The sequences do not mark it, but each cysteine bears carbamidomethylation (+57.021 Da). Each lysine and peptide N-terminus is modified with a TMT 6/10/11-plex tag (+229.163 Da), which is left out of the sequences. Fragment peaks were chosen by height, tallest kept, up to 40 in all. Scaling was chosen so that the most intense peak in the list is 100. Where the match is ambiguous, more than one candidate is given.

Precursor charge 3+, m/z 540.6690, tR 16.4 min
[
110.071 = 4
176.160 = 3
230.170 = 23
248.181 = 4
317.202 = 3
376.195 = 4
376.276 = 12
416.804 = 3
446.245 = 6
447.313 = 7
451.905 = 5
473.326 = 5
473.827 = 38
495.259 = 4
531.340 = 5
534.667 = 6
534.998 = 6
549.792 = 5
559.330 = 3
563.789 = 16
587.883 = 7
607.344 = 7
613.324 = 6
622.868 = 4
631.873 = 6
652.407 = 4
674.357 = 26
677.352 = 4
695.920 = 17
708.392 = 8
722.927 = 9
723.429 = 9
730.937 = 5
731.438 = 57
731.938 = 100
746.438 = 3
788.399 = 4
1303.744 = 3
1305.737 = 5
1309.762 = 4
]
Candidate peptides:
1. SEIDNVKK, secure
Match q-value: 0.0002
Protein's organism: Homo sapiens
Measured neutral mass: 1618.985 Da
Residues the ladder does not order: V6-K7
Fragment assignments: 230.170 whole tag, 317.202 b1, 376.276 y1, 416.804 y3++, 446.245 b2, 473.827 y4++, 531.340 y5++, 534.667 parent-H2O+++, 534.998 parent-NH3+++, 559.330 b3, 587.883 y6++, 622.868 b7++, 652.407 y7++, 674.357 b4, 788.399 b5

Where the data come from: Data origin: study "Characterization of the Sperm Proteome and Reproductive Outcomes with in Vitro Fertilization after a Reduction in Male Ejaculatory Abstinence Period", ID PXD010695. The sample was obtained from Homo sapiens. The sample: material: sperm from semen; clinical group: normal. The proteins had been digested by trypsin. Mass spectrometer Orbitrap Fusion, fragmentation HCD.